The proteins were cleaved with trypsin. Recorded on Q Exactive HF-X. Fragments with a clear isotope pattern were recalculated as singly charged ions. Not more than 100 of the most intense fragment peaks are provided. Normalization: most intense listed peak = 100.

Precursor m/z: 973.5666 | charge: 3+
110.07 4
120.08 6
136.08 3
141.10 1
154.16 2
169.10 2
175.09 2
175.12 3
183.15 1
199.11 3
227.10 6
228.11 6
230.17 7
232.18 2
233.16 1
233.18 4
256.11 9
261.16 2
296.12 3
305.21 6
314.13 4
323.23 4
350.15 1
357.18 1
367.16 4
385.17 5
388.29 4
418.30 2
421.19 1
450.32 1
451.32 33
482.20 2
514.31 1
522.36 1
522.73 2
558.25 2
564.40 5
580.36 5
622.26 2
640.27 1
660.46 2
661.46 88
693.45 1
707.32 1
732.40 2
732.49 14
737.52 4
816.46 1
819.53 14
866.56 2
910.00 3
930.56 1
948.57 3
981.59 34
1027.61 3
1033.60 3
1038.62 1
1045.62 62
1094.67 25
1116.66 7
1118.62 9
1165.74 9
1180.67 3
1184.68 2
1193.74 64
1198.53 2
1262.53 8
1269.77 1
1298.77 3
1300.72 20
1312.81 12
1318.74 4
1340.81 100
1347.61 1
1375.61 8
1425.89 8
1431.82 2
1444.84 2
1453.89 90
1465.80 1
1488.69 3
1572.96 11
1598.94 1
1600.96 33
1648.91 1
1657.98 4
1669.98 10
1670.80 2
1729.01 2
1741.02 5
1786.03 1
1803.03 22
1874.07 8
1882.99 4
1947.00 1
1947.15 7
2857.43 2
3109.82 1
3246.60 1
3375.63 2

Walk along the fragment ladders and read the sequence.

From precursor m/z 973.5666 and charge 3+, the neutral mass comes to 2917.678 Da.

y ladder as read from the C-terminus, with water plus a proton (19.018) as the base:
y1 451.32: +432.30 = K(+304.21)
y2 564.40: +113.08 = L/I
y3 661.46: +97.06 = P
y4 732.49: +71.03 = A
y5 819.53: +87.04 = S
y6 948.57: +129.04 = E
y7 1045.62: +97.05 = P
y8 1116.66: +71.04 = A
y? 1318.74: +202.08 = possibly A + M, or T + T
y? 1465.80: +147.06 = F
Gap from the last y ion to MH+: 1452.89 = a gap that this step does not resolve

b ions read from the N-terminal end; the starting point is a proton (1.007):
b1 737.52: +736.51 = K(+304.21) with the terminal +304.21
b2 866.56: +129.04 = E
b3 981.59: +115.03 = D
b4 1094.67: +113.08 = L/I
b5 1193.74: +99.07 = V
b6 1340.81: +147.07 = F
b7 1453.89: +113.08 = L/I
b8 1600.96: +147.07 = F
b? 1803.03: +202.07 = possibly A + M, or D + S
b? 1874.07: +71.04 = A

From these steps alone: [+304.2071]-K[+304.2071]EDLVFLF{202.07}APESAPLK[+304.2071]. I and L are not distinguished.

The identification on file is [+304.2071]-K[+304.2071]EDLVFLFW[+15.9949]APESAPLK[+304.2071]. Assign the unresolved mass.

202.07 Da is W[+15.9949], whose residues add up to 202.074.
Peptide mass: 2917.678 Da (calculated).

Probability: 90%
Identified fragments: 1340.81 -> b6 | 1453.89 -> b7 | 661.46 -> y3 | 1193.74 -> b5 | 1045.62 -> y7 | 981.59 -> b3 | 1600.96 -> b8 | 451.32 -> y1 | 1094.67 -> b4 | 1803.03 -> b9 | 1300.72 -> y9-18 | 819.53 -> y5 | 732.49 -> y4 | 1312.81 -> a6 | 1572.96 -> a8 | 1165.74 -> a5 | 1425.89 -> a7 | 1874.07 -> b10 | 1116.66 -> y8 | 120.08 -> immonium F | 227.10 -> int. PE | 305.21 -> tag ion | 564.40 -> y2 | 385.17 -> int. APES | 314.13 -> int. PES | 1318.74 -> y9 | 737.52 -> b1 | 948.57 -> y6 | 1027.61 -> y7-18 | 199.11 -> int. PE-28 | 296.12 -> int. PES-18 | 866.56 -> b2 | 261.16 -> int. FL | 169.10 -> int. AP | 1465.80 -> y10 | 233.16 -> int. FL-28 | 421.19 -> int. FW[+15.9949]A | 350.15 -> int. FW[+15.9949] | 141.10 -> int. AP-28 | 514.31 -> y7-18(2+) | 930.56 -> y6-18